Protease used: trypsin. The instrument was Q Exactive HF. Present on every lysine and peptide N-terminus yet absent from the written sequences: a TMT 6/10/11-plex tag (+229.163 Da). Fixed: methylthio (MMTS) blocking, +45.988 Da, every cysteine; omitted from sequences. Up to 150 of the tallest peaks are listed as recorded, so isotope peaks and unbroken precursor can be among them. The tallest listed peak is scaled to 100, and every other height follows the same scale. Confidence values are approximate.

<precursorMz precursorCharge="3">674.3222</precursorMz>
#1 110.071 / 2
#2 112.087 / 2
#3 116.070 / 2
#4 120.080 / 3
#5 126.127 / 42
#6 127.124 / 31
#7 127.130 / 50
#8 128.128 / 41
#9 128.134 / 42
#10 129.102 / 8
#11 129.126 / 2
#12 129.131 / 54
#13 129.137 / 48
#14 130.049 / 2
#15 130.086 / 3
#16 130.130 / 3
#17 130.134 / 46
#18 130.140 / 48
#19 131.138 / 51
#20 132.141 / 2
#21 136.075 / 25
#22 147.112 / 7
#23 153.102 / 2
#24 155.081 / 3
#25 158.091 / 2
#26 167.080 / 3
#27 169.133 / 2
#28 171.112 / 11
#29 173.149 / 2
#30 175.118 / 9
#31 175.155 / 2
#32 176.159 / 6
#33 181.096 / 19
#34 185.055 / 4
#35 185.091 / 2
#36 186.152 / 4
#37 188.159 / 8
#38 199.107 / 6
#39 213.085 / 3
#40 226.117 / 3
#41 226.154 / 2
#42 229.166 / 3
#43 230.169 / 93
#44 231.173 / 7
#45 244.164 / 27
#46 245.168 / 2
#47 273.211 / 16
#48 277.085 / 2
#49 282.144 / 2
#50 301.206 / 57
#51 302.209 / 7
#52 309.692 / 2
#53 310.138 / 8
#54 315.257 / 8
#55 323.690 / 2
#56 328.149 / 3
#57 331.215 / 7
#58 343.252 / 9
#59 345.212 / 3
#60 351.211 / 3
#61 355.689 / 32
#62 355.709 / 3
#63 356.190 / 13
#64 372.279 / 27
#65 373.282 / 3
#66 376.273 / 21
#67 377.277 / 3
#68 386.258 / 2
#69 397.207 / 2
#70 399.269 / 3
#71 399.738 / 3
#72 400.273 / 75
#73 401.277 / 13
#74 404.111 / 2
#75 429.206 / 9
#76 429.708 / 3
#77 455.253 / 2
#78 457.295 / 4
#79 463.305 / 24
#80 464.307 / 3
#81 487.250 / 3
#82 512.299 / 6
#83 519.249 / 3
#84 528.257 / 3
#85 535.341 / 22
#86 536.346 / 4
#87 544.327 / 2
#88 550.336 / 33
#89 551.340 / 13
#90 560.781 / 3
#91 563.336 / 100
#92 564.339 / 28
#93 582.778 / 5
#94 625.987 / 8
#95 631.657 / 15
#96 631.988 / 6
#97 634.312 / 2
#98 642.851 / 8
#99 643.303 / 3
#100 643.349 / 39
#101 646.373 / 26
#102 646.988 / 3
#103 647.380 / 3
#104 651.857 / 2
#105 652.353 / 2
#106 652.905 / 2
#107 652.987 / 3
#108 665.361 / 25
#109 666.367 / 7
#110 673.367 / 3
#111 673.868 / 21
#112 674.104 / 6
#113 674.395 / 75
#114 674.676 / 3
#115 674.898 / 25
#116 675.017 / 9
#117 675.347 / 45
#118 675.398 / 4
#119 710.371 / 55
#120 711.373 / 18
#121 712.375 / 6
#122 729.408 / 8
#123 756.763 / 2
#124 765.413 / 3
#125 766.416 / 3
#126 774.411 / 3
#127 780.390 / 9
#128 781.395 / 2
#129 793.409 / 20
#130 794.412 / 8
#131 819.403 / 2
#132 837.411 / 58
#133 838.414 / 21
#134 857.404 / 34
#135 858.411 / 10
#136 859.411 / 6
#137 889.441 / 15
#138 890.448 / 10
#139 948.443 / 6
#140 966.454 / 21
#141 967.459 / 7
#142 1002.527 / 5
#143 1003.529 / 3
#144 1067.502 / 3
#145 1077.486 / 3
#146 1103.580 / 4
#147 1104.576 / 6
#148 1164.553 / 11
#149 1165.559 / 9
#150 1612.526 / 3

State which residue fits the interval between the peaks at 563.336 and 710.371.
The spacing of 147.035 matches methionine (M) with oxidation, whose residue mass is 147.035.

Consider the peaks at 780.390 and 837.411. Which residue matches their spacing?
Gap of 57.021 observed, consistent with residue mass 57.021 for glycine (G).

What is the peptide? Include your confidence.
  AVYM(ox)M(ox)PTEGDDSSK	99%

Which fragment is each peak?
126.13: reporter | 127.12: reporter | 127.13: reporter | 128.13: reporter | 128.13: reporter | 129.13: reporter | 129.13: reporter | 129.14: reporter | 130.13: reporter | 130.13: reporter | 130.14: reporter | 131.14: reporter | 132.14: reporter isotope | 136.08: immonium Y | 171.11: int PT-CO | 181.10: int PT-H2O | 199.11: int PT | 230.17: cleaved tag | 231.17: cleaved tag isotope | 273.21: a(1) | 301.21: b(1) | 302.21: b(1) isotope | 310.14: int PTE-H2O | 328.15: int PTE | 372.28: a(2) | 373.28: a(2) isotope | 376.27: y(1) | 377.28: y(1) isotope | 400.27: b(2) | 401.28: b(2) isotope | 463.31: y(2) | 464.31: y(2) isotope | 535.34: a(3) | 536.35: a(3) isotope | 550.34: y(3) | 551.34: y(3) isotope | 563.34: b(3) | 564.34: b(3) isotope | 582.78: y(9)++ | 646.37: b(4)-CH4SO | 647.38: b(4)-CH4SO isotope | 652.99: prec-CH4SO+++ | 665.36: y(4) | 666.37: y(4) isotope | 710.37: b(4) | 711.37: b(4) isotope | 712.38: b(4) 2nd isotope | 780.39: y(5) | 781.40: y(5) isotope | 793.41: b(5)-CH4SO | 794.41: b(5)-CH4SO isotope | 819.40: y(6)-H2O | 837.41: y(6) | 838.41: y(6) isotope | 857.40: b(5) | 858.41: b(5) isotope | 859.41: b(5) 2nd isotope | 948.44: y(7)-H2O | 966.45: y(7) | 967.46: y(7) isotope | 1067.50: y(8) | 1164.55: y(9) | 1165.56: y(9) isotope

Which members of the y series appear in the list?
y1, y2, y3, y4, y5, y6, y7, y8 and y9.